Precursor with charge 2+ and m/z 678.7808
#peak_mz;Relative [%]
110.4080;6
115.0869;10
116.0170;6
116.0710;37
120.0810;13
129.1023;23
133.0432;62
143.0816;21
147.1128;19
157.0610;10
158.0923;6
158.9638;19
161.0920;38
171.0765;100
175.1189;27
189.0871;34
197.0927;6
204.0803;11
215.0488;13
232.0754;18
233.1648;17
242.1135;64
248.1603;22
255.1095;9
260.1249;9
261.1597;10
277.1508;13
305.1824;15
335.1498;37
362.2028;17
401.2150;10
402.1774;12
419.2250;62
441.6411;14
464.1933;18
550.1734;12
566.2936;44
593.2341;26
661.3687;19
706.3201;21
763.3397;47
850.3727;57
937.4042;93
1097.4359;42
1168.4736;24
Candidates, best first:
1. STAC(cam)SSGLEEC(cam)R | 99%
Molecular formula: C50H85N17O23S2
Calculated monoisotopic mass: 1355.5446 Da
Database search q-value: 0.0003
Taxon: Rattus norvegicus
Measured neutral mass: 1355.547 Da
Order not shown by the fragments: S1-T2
Annotation:
Imm-C(cam) 133.0432
y1-NH3 158.0923
a2 161.0920
b2-H2O 171.0765
y1 175.1189
b2 189.0871
internal AC(cam)-CO 204.0803
internal AC(cam) 232.0754
b3-H2O 242.1135
b3 260.1249
y2 335.1498
y3 464.1933
y4 593.2341
y5 706.3201
y6 763.3397
y7 850.3727
y8 937.4042
y9 1097.4359
y10 1168.4736

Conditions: The sample was taken from Rattus norvegicus. Sample details: method: nanoLC-MS/MS, data-dependent acquisition, label-free. Cleavage enzyme: trypsin.